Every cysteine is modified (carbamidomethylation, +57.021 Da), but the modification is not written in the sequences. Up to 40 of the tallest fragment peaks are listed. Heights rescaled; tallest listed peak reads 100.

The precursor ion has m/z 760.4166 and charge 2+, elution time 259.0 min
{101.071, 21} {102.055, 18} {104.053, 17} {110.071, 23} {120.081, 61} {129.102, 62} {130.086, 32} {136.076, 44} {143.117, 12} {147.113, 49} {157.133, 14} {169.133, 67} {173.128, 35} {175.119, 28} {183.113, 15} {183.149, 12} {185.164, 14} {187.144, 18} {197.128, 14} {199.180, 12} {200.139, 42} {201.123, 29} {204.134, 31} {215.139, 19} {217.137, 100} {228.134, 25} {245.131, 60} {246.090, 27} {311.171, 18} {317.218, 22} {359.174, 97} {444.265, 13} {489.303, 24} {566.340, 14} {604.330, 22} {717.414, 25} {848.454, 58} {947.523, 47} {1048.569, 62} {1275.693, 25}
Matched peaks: y1 +K 147.11 | y2 +G 204.13 | y3 +L 317.22 | y5 +TA 489.30 | y6 +D 604.33 | y7 +L 717.41 | y8 +M 848.45 | y9 +V 947.52 | y10 +T 1048.57 | y12 +NL 1275.69 | b2 +IM 245.13 | b3 +N 359.17 | y1-H2O 129.10 | y1-NH3 130.09 | a2 217.14 | int. TV-CO 173.13 | int. TV-H2O 183.11 | int. LT-CO 187.14 | int. LT-H2O 197.13 | int. NL-CO 200.14 | int. TV 201.12 | int. LT 215.14 | int. NL 228.13 | int. MN 246.09 | imm M 104.05
Peptide call: IMNLTVMLDTALGK
ID confidence: almost certain, 99%
Alternative assignments: none
Modifications: none
Elemental formula: C66H118N16O20S2
Matched intensity: 72%
Protein: NudC domain-containing protein 1 (NUDCD1, Q96RS6)
Protein's organism: Homo sapiens
Observed mass: 1518.819 Da

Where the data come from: The origin of the sample is Homo sapiens. The sample: material: cell line; strain: TYKNUCP. Digestion enzyme: trypsin. Fragmentation method: HCD.